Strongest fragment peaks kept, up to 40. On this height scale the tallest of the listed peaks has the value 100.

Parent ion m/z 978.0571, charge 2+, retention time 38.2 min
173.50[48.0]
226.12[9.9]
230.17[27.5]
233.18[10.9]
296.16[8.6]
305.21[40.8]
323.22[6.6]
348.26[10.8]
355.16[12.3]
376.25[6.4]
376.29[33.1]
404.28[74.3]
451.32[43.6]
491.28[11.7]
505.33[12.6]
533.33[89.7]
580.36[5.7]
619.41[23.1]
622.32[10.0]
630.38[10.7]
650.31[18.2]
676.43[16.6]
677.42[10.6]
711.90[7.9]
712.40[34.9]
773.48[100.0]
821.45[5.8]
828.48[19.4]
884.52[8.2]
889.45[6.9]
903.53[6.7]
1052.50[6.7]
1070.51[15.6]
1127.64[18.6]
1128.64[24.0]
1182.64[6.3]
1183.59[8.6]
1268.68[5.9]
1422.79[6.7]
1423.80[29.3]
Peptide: [+304.2071]-VEPPTPQEPGPAK[+304.2071]
Reliability: 99%
PTMs: a TMTpro tag on the N-terminus and a TMTpro tag on K13 | Elemental formula: C76[13C]14H145N17[15N]4O26 | Calculated monoisotopic mass: 1954.1021 Da | Bond coverage: 8 of 12 | Taxon: Rattus norvegicus | Observed mass: 1954.100 Da | Residues the ladder does not order: P4-T5, P6-E8, P11-A12
Assigned peaks:
y1: 451.32
y3: 619.41
y4: 676.43
y5: 773.48
y8: 1127.64
y11: 1422.79
y11++: 711.90
b1: 404.28
b2: 533.33
b3: 630.38
b5: 828.48
b8: 1182.64
y6-H2O: 884.52
a1: 376.29
a2: 505.33
internal-PQ: 226.12
internal-PPT: 296.16
internal-PQE: 355.16
internal-PPTPQE: 650.31
cleaved tag: 305.21
y8 13C: 1128.64

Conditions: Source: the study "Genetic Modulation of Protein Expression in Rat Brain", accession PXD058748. Derived from Rattus norvegicus. Recorded for this sample: material: whole brain. Cleavage enzyme: trypsin. Fragmentation was carried out by HCD, with Orbitrap Fusion as the instrument.